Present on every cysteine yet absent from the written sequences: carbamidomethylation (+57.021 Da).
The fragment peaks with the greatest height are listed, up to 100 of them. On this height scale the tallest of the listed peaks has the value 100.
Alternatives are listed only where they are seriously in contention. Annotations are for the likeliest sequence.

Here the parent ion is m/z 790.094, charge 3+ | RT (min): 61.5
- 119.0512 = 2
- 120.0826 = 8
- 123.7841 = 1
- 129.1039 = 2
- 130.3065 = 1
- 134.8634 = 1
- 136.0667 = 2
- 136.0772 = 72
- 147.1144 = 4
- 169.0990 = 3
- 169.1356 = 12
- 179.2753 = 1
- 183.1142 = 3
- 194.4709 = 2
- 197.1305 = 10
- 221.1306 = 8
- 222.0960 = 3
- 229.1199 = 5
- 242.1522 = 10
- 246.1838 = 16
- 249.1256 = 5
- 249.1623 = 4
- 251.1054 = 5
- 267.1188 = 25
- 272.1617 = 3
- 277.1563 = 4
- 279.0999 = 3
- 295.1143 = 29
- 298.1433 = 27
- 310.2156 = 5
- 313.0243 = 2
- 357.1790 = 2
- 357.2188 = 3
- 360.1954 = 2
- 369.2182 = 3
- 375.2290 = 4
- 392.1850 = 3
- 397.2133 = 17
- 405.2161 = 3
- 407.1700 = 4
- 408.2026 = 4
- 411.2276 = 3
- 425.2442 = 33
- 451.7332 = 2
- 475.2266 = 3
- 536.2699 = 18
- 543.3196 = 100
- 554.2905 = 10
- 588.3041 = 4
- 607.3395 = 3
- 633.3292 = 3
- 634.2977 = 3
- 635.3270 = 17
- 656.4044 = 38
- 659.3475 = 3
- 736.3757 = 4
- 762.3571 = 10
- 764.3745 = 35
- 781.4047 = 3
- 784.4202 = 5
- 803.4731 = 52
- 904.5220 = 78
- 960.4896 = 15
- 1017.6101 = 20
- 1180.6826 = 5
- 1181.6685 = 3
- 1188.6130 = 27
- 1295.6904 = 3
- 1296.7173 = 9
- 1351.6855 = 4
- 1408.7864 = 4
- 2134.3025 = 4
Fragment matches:
147.1144 → y_1 +K
246.1838 → y_2 +V
375.2290 → y_3 +E
543.3196 → y_5 +PA
272.1617 → y_5^2+
656.4044 → y_6 +L
803.4731 → y_7 +F
904.5220 → y_8 +T
1017.6101 → y_9 +L
1180.6826 → y_10 +Y
1295.6904 → y_11 +D
1408.7864 → y_12 +L
295.1143 → b_2 +MY
408.2026 → b_3 +I
635.3270 → b_5 +QV
764.3745 → b_6 +E
960.4896 → b_8 +PV
1188.6130 → b_10 +LD
1351.6855 → b_11 +Y
129.1039 → y_1-H2O
357.2188 → y_3-H2O
267.1188 → a_2
736.3757 → a_6
784.4202 → precursor-NH3^3+
169.0990 → int. PA
169.1356 → int. PV-CO
197.1305 → int. PV
221.1306 → int. TF-CO
229.1199 → int. VE
242.1522 → int. IQ
249.1256 → int. TF
249.1623 → int. YI-CO
251.1054 → int. DY-CO
277.1563 → int. YI
279.0999 → int. DY
298.1433 → int. PAE
310.2156 → int. PVL
357.1790 → int. QVE
392.1850 → int. LDY
397.2133 → int. PAEV
405.2161 → int. YIQ
411.2276 → int. LPAE
425.2442 → int. VEPV
120.0826 → F immonium
136.0772 → Y immonium
Best hit: MYIQVEPVLDYLTFLPAEVK
Chance of being right: 0.99
Explained intensity: 87%
Backbone bonds with an ion: 15 of 19
Source protein: Interferon-induced helicase C domain-containing protein 1 (IFIH1, Q9BYX4)
Position in protein: 24-43
Organism: Homo sapiens
Observed mass: 2367.260 Da

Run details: The sample was prepared from Homo sapiens. Enzymatic digestion was performed using trypsin. Precursor fragmentation: HCD.